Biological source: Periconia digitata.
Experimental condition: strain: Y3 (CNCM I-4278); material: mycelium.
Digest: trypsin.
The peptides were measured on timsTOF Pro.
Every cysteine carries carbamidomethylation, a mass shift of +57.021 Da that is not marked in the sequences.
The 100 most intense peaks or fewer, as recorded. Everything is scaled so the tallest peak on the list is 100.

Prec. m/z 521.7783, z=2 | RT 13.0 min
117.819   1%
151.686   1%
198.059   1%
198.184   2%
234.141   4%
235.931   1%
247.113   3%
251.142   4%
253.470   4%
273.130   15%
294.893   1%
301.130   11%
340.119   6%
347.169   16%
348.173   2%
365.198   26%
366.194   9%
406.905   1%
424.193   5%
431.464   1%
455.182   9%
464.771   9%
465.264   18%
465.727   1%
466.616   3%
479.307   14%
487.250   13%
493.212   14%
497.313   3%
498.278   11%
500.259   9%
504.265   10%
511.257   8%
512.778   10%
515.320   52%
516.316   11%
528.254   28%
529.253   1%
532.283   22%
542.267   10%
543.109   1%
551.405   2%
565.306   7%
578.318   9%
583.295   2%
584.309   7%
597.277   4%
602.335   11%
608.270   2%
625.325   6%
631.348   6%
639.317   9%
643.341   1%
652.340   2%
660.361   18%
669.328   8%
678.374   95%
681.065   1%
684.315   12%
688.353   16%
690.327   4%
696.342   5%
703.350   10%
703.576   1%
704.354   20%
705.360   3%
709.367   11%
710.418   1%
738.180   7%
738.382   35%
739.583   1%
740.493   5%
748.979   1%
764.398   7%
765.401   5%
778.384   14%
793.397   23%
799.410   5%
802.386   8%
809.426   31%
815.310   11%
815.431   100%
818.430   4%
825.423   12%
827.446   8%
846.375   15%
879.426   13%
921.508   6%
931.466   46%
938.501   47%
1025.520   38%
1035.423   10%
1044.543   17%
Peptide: NLHYPLASK
Confidence: very strong
Calculated monoisotopic mass: 1041.5607 Da
Mass error: -17.9 ppm
Share of listed intensity explained: 39%
Cleavages seen: 6 of 8
Neutral mass: 1041.542 Da
Fragment matches:
mz,ion
234.141,y2
515.320,y5
678.374,y6
815.431,y7
464.771,y8²⁺
365.198,b3
528.254,b4
738.382,b6
809.426,b7
497.313,y5-H2O
660.361,y6-H2O
608.270,b5-NH3
879.426,b8-NH3
500.259,a4
512.778,parent-H2O²⁺
529.253,b4 iso1